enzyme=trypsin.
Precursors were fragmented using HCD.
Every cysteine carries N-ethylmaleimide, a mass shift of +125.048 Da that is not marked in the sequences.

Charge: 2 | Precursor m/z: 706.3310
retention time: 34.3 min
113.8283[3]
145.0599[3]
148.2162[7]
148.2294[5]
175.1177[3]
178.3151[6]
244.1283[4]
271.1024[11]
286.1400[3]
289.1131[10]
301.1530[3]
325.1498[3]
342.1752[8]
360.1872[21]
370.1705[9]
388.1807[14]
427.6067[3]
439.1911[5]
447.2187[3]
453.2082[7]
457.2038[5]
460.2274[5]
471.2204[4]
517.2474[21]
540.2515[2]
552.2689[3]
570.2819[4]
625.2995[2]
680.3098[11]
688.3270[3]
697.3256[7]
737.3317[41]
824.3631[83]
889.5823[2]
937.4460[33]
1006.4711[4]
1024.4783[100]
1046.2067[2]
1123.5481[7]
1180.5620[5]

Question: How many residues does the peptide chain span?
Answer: Length: 17 residues.

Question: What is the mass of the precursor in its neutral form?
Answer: The m/z less the proton mass (1.00728), all multiplied by 2, is 1410.647 Da.

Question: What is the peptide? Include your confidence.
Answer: SGSGVSLSGYGGGGGGR [0.99]

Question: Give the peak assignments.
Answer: 145.0599 b2, 175.1177 y1, 244.1283 internal-SGV, 271.1024 b4-H2O, 289.1131 b4, 360.1872 a5, 370.1705 b5-H2O, 388.1807 b5, 457.2038 b6-H2O, 460.2274 y6, 517.2474 y7, 570.2819 b7-H2O, 625.2995 y15-H2O^2, 680.3098 y8, 697.3256 parent-H2O^2, 737.3317 y9, 824.3631 y10, 937.4460 y11, 1006.4711 y12-H2O, 1024.4783 y12, 1123.5481 y13, 1180.5620 y14

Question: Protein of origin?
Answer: BY PROTMAP: gi|342318924|gb|EGU10880.1| Proteophosphoglycan ppg4 [Rhodotorula glutinis ATCC 204091] (FGENESH: predicted gene_15.235, A0A0K3CQ17, Rhodotorula toruloides), residues 248 to 264.

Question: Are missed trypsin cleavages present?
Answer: Count: 0.

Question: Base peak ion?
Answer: Ion y12 is the peak at m/z 1024.4783: the last 12 residues (SLSGYGGGGGGR), charge 1+.